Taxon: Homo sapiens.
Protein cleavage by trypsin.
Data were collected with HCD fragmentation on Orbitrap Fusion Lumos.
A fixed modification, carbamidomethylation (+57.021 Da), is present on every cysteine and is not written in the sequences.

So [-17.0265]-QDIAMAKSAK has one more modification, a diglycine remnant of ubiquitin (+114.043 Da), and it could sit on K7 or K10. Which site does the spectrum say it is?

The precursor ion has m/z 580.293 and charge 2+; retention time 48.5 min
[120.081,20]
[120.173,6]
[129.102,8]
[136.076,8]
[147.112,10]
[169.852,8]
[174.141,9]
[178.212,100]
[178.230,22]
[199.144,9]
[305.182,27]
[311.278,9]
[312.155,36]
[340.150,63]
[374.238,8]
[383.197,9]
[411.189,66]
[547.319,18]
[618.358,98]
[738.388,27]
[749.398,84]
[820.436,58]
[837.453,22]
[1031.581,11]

It sits on K7: [-17.0265]-QDIAMAK[+114.0429]SAK. ion(s): y1 at 147.112 and y3 at 305.182 | fits: K7 | does not fit: K10.

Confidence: secure, 99%
Matched peaks: 129.102 -> y1-H2O, 147.112 -> y1, 305.182 -> y3, 312.155 -> a3, 340.150 -> b3, 411.189 -> b4, 547.319 -> y4, 618.358 -> y5, 749.398 -> y6, 820.436 -> y7